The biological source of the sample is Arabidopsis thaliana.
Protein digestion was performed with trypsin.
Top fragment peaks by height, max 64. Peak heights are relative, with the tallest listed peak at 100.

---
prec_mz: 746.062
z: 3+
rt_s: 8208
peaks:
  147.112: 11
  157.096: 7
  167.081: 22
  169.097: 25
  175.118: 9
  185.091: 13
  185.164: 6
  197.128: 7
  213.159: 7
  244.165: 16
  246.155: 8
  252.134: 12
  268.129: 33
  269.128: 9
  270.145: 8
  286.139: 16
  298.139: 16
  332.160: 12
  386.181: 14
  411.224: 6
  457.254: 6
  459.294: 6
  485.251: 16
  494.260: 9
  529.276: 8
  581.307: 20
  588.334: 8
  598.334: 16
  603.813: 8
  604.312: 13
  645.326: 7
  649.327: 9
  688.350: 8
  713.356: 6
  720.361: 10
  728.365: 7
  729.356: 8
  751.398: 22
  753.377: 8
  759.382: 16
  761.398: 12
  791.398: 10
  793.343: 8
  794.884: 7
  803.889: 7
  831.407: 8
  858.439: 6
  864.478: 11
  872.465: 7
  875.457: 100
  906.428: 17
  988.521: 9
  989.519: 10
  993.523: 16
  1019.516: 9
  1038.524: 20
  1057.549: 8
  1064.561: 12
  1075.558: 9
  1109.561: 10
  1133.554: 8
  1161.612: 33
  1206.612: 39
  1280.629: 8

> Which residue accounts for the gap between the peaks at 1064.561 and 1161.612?
The observed gap, 97.051, agrees with the residue mass of proline (P), 97.053.

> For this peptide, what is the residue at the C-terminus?
The residue is lysine (K).

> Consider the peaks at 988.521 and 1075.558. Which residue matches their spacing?
Difference 87.037, in line with serine (S) (residue mass 87.032).

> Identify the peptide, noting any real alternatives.
#1 FTHVLYNLSPAELYEQAIK, probability 99%

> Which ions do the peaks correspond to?
147.112 → y1
298.139 → internal-PAE
386.181 → b3
411.224 → internal-PAEL
457.254 → a4
459.294 → y4
485.251 → b4
529.276 → b9-H2O 2+
581.307 → y10 2+
588.334 → y5
598.334 → b5
751.398 → y6
761.398 → b6
864.478 → y7
988.521 → b8
989.519 → b8 iso1
993.523 → y8
1057.549 → b9-H2O
1064.561 → y9
1075.558 → b9
1161.612 → y10

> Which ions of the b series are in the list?
b3, b4, b5, b6, b8 and b9.

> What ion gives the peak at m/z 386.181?
m/z 386.181 corresponds to b3, i.e. the first 3 residues (FTH), charge 1+.

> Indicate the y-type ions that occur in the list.
y1, y4, y5, y6, y7, y8, y9 and y10.